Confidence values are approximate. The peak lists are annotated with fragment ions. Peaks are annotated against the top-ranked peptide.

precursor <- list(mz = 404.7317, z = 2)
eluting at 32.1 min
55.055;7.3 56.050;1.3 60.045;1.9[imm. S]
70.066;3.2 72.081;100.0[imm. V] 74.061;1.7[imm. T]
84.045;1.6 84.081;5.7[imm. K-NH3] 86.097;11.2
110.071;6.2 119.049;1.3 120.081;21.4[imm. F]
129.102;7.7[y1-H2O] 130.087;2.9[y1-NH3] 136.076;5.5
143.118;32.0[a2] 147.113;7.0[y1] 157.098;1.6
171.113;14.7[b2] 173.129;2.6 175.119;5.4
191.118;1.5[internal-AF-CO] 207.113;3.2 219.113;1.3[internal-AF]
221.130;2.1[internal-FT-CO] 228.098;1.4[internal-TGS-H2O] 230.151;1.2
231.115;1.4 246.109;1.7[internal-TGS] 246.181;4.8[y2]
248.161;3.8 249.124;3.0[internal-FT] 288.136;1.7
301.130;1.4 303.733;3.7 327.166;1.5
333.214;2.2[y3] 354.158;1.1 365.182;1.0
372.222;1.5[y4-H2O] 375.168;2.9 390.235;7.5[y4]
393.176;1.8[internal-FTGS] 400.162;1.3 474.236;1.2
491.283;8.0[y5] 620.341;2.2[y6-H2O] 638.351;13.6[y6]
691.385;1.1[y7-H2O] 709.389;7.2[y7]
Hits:
1) VAFTGSVK 99%
Modified residues: none
Precursor mass error: -0.3 ppm
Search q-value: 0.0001
Protein match: MMPL family protein (FTRO_0061000, A0A3F3HG23)
Protein positions: 159-166
Taxon: Fructobacillus tropaeoli
Order taken from the database: none

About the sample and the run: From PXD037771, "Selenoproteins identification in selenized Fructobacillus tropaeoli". organism=Fructobacillus tropaeoli. Recorded for this sample: strain: CRL 2034; material: cell-free extract; medium: MRSf; time: 24 h growth; extract: size-exclusion chromatography selenium peak fraction, trypsin digest. Digestion protease: trypsin. Spectra were recorded on Q Exactive HF using HCD fragmentation.